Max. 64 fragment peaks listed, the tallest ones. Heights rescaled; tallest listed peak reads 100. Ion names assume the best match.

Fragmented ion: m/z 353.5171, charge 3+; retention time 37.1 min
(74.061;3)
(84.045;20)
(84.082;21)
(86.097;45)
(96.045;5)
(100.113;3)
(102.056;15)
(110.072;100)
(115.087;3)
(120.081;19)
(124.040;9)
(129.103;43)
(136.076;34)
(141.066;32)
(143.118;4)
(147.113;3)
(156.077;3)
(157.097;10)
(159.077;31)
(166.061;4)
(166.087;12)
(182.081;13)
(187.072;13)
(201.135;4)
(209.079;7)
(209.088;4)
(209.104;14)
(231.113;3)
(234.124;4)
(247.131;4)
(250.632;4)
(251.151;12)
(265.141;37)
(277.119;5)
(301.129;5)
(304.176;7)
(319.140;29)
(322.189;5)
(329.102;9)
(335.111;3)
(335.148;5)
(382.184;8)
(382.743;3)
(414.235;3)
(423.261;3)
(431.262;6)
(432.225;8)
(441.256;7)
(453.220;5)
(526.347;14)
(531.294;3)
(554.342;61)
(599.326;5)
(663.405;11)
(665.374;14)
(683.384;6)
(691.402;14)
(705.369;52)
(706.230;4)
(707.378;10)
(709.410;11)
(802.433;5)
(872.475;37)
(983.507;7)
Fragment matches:
182.081 y1 +Y
319.140 y2 +H
432.225 y3 +I
531.294 y4 +V
872.475 y7 +NRA
187.072 b2 +GE
301.129 y2-H2O
983.507 y8-H2O
159.077 a2
441.256 int(NRAV)
84.045 immonium E-H2O
86.097 immonium L/I
102.056 immonium E
110.072 immonium H
136.076 immonium Y
Candidates: {"GENRAVIHY": "high"}
Elemental formula: C46H71N15O14 | Matched intensity: 41% | Backbone bonds with an ion: 5 of 8 | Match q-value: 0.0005 | Order not fixed by the main ion series: G1-E2, N3-A5

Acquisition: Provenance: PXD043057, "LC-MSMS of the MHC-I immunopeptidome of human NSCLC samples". Derived from Homo sapiens. Experimental condition: material: lung tumor tissue; clinical group: non-small cell lung carcinoma; extract: MHC class I immunoprecipitation (W6/32), eluted peptides. Digestion enzyme: none used. The instrument was orbitrap.